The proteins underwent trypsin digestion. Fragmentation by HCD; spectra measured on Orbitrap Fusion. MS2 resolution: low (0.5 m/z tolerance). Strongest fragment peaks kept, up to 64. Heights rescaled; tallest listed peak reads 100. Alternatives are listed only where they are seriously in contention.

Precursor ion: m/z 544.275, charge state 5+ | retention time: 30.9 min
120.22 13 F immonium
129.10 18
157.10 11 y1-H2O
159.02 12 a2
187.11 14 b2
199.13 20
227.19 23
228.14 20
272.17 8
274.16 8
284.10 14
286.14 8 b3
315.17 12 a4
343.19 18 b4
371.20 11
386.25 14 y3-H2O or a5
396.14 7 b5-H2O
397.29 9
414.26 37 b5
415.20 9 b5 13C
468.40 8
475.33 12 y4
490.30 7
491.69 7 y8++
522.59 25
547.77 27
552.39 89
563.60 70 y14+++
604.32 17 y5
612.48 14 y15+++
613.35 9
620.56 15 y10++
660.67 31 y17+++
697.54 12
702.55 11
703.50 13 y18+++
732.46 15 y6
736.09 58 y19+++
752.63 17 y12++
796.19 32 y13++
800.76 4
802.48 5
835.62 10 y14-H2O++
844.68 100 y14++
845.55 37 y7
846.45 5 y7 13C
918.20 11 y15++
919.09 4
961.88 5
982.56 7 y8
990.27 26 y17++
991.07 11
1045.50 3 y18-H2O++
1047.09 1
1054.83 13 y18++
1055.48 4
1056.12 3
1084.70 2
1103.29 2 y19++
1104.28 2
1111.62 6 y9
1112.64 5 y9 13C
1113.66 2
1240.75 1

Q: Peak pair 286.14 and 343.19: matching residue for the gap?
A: Observed difference: 57.05. Matching residue: glycine (G). Residue mass: 57.02.

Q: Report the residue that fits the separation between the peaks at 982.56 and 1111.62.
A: Difference 129.06, in line with glutamate (E) (residue mass 129.04).

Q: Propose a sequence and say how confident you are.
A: ADVGAVPEGSFPSTYKEHLKEAQTR - 0.99